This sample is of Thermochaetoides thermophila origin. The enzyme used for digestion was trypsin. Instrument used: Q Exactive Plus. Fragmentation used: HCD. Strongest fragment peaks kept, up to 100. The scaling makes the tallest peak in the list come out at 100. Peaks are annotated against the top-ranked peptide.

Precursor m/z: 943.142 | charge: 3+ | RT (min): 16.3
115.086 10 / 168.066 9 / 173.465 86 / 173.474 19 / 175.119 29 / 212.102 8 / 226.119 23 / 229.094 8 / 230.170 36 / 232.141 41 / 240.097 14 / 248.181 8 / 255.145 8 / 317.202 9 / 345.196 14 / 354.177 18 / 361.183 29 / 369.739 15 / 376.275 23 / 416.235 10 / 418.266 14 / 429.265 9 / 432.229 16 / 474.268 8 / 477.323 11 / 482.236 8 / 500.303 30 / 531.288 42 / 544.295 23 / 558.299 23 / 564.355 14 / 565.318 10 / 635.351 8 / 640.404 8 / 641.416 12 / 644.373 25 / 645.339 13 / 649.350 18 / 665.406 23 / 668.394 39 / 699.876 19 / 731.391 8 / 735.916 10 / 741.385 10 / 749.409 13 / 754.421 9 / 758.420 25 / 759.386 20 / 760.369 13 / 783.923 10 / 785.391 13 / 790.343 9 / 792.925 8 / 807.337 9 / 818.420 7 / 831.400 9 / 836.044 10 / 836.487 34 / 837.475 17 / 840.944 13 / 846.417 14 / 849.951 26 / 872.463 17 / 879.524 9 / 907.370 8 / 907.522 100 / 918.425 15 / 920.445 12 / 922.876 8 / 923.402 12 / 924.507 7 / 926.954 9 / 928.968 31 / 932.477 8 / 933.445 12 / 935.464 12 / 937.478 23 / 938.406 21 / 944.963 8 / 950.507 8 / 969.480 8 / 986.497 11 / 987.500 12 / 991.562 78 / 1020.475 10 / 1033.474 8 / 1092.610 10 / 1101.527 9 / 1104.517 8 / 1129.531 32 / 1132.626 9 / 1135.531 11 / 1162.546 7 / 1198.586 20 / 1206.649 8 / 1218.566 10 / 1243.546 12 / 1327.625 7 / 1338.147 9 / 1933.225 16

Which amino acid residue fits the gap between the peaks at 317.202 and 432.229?
Peak-to-peak difference 115.027; matches aspartate (D), residue mass 115.027.

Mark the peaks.
230.17 = intact tag, 1129.53 = y11, 175.12 = y1, 849.95 = b14 2+, 558.30 = y5, 1198.59 = y23 2+, 699.88 = b11 2+, 649.35 = b10 2+, 432.23 = b2, 918.43 = y9, 840.94 = b14-H2O 2+, 749.41 = b12 2+, 783.92 = b13-H2O 2+, 831.40 = y8, 317.20 = b1, 792.93 = b13 2+, 255.15 = y2-NH3

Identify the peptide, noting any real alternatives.
(tmt)-SDSRPVPVTETVSNPNSASDQASPR (99%)

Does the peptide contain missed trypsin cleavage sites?
No missed sites.

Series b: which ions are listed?
b1, b2, b10, b11, b12, b13 and b14.

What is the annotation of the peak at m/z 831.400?
For m/z 831.400, the assignment is y8: the last 8 residues (ASDQASPR), charge 1+.

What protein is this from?
GTPase-activator protein for rho-like GTPases-like protein (CTHT_0057270, G0SCH7, Chaetomium thermophilum), residues 22 to 46.